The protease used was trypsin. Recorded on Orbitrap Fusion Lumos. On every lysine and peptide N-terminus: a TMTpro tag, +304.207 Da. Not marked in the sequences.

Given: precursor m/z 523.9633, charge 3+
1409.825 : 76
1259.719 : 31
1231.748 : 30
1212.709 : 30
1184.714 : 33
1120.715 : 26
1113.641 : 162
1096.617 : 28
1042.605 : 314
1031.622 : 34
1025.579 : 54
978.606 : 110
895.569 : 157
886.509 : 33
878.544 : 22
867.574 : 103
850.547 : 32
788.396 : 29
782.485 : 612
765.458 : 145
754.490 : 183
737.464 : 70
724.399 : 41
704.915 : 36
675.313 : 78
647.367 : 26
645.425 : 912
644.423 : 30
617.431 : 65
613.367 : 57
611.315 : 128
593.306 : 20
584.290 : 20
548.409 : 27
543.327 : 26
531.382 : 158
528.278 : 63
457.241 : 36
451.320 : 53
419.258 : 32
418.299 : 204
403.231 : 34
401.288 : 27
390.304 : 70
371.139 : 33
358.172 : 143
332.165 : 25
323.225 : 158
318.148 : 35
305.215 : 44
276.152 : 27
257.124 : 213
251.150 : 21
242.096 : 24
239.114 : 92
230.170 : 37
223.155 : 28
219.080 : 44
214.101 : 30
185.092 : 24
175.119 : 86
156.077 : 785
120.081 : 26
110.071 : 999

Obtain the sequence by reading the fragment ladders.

Precursor m/z = 523.9633, charge = 3+, neutral mass = 1568.868 Da.

Beginning at water plus a proton (19.018), read the y ions from the C-terminus:
y1 156.077: +137.059 = H
y2 257.124: +101.047 = T
y3 358.172: +101.048 = T
y4 457.241: +99.069 = V
y5 528.278: +71.037 = A
y6 675.313: +147.035 = M(+15.99)
y7 788.396: +113.083 = L/I
Between the last y ion and the whole peptide (MH+): 781.48 = a gap (residues unknown)

Start at 1.007 (a proton) and follow the b series from the N-terminus:
b1 418.299: +417.292 = L/I with the terminal +304.21
b2 531.382: +113.083 = L/I
b3 645.425: +114.043 = N
b4 782.485: +137.060 = H
b5 895.569: +113.084 = L/I
b6 1042.605: +147.036 = M(+15.99)
b7 1113.641: +71.036 = A
b8 1212.709: +99.068 = V
From the end of the b ladder to the whole peptide (MH+, less water): 339.16 = a gap (residues unknown)

ILNHIM[Oxidation]AVTTH, calculated mass 1568.867 Da, is the peptide that was matched. The masses do not tell L from I, so that choice is not read from the ladders.

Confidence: 99%
Ion assignments:
m/z 156.077: y1
m/z 257.124: y2
m/z 358.172: y3
m/z 457.241: y4
m/z 528.278: y5
m/z 675.313: y6
m/z 788.396: y7
m/z 418.299: b1
m/z 531.382: b2
m/z 645.425: b3
m/z 782.485: b4
m/z 895.569: b5
m/z 1042.605: b6
m/z 1113.641: b7
m/z 1212.709: b8
m/z 239.114: y2-H2O
m/z 611.315: y6-CH4SO
m/z 724.399: y7-CH4SO
m/z 765.458: b4-NH3
m/z 878.544: b5-NH3
m/z 978.606: b6-CH4SO
m/z 1025.579: b6-NH3
m/z 1096.617: b7-NH3
m/z 390.304: a1
m/z 617.431: a3
m/z 754.490: a4
m/z 867.574: a5
m/z 1184.714: a8
m/z 219.080: M[Oxidation]A internal
m/z 223.155: HI-CO internal
m/z 251.150: HI internal
m/z 318.148: M[Oxidation]AV internal
m/z 332.165: IM[Oxidation]A internal
m/z 110.071: imm. H
m/z 305.215: intact tag